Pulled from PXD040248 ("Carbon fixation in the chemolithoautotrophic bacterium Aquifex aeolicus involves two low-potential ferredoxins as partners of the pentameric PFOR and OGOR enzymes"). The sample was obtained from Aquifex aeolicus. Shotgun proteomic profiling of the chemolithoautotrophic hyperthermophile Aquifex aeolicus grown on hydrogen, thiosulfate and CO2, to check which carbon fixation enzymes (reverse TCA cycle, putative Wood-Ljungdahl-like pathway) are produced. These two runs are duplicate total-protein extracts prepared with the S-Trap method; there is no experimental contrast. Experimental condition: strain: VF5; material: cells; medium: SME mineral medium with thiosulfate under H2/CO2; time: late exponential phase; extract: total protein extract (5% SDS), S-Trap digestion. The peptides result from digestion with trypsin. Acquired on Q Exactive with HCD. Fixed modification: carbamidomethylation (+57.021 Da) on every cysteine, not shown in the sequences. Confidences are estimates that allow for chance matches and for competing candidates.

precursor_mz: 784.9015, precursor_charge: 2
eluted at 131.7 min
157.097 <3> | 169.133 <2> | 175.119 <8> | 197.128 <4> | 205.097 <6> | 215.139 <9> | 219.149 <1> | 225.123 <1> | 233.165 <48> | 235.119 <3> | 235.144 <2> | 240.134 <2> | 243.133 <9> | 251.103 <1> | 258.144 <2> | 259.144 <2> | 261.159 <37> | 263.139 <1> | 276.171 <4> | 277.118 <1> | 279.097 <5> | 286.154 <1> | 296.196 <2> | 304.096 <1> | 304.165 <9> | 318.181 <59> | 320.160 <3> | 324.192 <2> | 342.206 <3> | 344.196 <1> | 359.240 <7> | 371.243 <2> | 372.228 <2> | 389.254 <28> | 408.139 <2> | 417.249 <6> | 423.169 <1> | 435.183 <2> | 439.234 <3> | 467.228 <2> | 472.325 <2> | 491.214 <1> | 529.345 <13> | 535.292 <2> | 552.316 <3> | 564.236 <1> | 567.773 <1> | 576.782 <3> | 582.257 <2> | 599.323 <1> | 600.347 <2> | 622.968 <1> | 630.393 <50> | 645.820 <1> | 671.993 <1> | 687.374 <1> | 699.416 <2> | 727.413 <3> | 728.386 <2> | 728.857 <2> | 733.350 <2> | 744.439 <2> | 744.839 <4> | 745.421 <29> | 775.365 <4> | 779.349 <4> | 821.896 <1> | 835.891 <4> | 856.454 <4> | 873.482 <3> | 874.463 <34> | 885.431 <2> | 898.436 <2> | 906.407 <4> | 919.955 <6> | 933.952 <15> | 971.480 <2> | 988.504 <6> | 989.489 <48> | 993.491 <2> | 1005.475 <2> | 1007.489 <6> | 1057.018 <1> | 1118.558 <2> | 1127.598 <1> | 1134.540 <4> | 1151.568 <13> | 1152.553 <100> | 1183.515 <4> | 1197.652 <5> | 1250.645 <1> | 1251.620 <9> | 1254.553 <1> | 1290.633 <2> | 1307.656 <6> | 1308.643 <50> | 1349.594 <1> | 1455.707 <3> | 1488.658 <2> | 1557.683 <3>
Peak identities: 175.119 y1, 359.240 y3, 472.325 y4, 529.345 y5, 630.393 y6, 745.421 y7, 874.463 y8, 989.489 y9, 1152.553 y10, 576.782 y10++, 1251.620 y11, 1308.643 y12, 1455.707 y13, 261.159 b2, 318.181 b3, 417.249 b4, 727.413 y7-H2O, 856.454 y8-H2O, 971.480 y9-H2O, 1134.540 y10-H2O, 567.773 y10-H2O++, 1290.633 y12-H2O, 645.820 y12-H2O++, 233.165 a2, 389.254 a4, 157.097 internal GV, 205.097 internal FG, 235.144 internal VY-CO, 251.103 internal YD-CO, 263.139 internal VY, 279.097 internal YD, 304.165 internal FGV, 320.160 internal GVY, 408.139 internal YDE, 467.228 internal FGVY
Interpretation: LFGVYDEN[Deamidated]TGLALR
Reliability: near certain, 99%
Modifications: deamidation on N8
Precursor error: +0.1 ppm
Share of listed intensity explained: 75%
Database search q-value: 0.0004
Protein match: Alkyl hydroperoxide reductase C (ahpC1, O66779)
Position in protein: 125-138
Order not shown by the fragments: A12-L13